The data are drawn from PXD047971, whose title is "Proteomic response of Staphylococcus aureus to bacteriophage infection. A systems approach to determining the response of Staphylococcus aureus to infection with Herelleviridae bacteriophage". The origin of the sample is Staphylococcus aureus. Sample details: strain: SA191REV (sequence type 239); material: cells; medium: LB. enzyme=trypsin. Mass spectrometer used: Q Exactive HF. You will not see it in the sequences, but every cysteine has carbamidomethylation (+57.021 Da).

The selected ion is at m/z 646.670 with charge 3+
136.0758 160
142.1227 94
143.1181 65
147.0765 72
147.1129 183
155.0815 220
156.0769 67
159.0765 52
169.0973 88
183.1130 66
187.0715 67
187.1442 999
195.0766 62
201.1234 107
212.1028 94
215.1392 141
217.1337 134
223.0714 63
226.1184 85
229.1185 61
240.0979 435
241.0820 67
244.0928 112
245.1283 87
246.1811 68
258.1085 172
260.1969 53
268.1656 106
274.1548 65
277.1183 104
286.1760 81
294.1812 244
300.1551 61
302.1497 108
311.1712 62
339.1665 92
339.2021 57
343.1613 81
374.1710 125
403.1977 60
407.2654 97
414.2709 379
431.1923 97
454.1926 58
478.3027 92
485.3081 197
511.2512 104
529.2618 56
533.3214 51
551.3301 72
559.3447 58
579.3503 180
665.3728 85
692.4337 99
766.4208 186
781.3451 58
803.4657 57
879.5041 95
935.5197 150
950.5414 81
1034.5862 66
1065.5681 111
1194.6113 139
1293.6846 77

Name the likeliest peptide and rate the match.
TIGPFEVEDALTNHPAVK
Assignment confidence: confident, 99%

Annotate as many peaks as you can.
| m/z | ion |
|---|---|
| 147.1129 | y1 |
| 187.1442 | a2 |
| 215.1392 | b2 |
| 246.1811 | y2 |
| 268.1656 | int IGP |
| 286.1760 | int ALT |
| 300.1551 | int DAL |
| 302.1497 | int GPF |
| 374.1710 | int PFE |
| 414.2709 | y4 |
| 431.1923 | int GPFE |
| 551.3301 | y5 |
| 665.3728 | y6 |
| 766.4208 | y7 |
| 879.5041 | y8 |
| 950.5414 | y9 |
| 1065.5681 | y10 |
| 1194.6113 | y11 |
| 1293.6846 | y12 |

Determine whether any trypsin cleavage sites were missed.
No missed cleavages.

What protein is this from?
Putative long chain fatty acid-CoA ligase VraA (bclA, A0A0D6GTD2), residues 434 to 451; the same sequence is also encoded elsewhere (other genes: 11).

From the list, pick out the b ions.
b2.

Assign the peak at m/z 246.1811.
The peak at m/z 246.1811 is assigned to y2, which represents the last 2 residues (VK), charge 1+.